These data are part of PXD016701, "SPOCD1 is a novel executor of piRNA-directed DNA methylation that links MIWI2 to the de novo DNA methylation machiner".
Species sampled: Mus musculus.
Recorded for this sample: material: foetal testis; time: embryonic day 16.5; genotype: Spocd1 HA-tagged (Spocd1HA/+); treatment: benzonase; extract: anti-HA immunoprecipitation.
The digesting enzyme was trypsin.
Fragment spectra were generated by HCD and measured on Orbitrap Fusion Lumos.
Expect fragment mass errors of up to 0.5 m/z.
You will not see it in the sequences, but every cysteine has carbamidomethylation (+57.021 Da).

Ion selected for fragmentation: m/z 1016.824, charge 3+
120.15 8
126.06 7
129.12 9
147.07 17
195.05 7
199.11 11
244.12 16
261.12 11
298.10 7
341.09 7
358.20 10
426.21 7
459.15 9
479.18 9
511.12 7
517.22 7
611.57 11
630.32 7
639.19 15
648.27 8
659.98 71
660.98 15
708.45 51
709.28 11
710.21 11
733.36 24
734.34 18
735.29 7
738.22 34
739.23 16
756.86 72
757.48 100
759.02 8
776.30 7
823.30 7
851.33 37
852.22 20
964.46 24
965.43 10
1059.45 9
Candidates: {"HEDEQVLLDQNSQPPPPSPFSVQAFNK": "near certain"}
Theoretical neutral mass: 3047.4625 Da | Share of listed intensity explained: 63% | Bond coverage: 12 of 26 | Observed mass: 3047.450 Da
Assignments:
y1	147.07
y2	261.12
y4	479.18
y11 2+	611.57
y12 2+	659.98
y13 2+	708.45
y14 2+	756.86
b4	511.12
b5	639.19
b6	738.22
b7	851.33
b7 2+	426.21
b8	964.46
y1-H2O	129.12
y2-NH3	244.12
y7-NH3	776.30
a6	710.21
a7	823.30
imm. F	120.15
b6 13C	739.23
b7 13C	852.22
b8 13C	965.43